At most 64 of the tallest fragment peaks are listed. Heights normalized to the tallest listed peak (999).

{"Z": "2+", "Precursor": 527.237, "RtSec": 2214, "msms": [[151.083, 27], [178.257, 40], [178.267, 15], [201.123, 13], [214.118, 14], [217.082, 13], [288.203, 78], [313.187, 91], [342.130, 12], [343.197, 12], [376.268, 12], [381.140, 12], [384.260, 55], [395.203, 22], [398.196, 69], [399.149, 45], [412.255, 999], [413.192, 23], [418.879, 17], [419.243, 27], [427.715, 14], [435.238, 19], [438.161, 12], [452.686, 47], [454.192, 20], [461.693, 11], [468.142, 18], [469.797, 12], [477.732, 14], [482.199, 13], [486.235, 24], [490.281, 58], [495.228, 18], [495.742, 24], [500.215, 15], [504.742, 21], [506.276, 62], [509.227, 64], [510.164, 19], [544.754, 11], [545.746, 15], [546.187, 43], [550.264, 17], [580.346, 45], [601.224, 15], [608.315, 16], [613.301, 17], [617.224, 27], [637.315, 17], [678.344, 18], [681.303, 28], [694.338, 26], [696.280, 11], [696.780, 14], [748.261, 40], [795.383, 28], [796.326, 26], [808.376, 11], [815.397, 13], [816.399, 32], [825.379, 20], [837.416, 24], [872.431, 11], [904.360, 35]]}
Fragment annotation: 288.203: y2, 342.130: b3-H2O, 398.196: y7++, 399.149: b4-H2O, 419.243: y3, 452.686: b8-H2O++, 461.693: b8++, 490.281: y4, 546.187: b5-H2O, 617.224: b6-H2O, 637.315: y5, 694.338: y6, 748.261: b7-H2O, 795.383: y7, 904.360: b8-H2O
Best candidate: EETGM(ox)AMRI
Reliability: 95%
Also possible: none found
Molecular formula: C41H72N12O16S2; Calculated mass: 1052.4631 Da; Matched intensity: 21%; Backbone bonds with an ion: 7 of 8; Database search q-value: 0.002; Organism: Homo sapiens; Stretches of unproven order: none

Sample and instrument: Taxonomy: Homo sapiens. Experimental condition: material: brain tumor tissue; clinical group: medulloblastoma; extract: HLA class I immunoprecipitation (W6/32). Peptides analyzed as is, no protease digest. Spectra from Orbitrap Fusion Lumos, fragmentation method CID.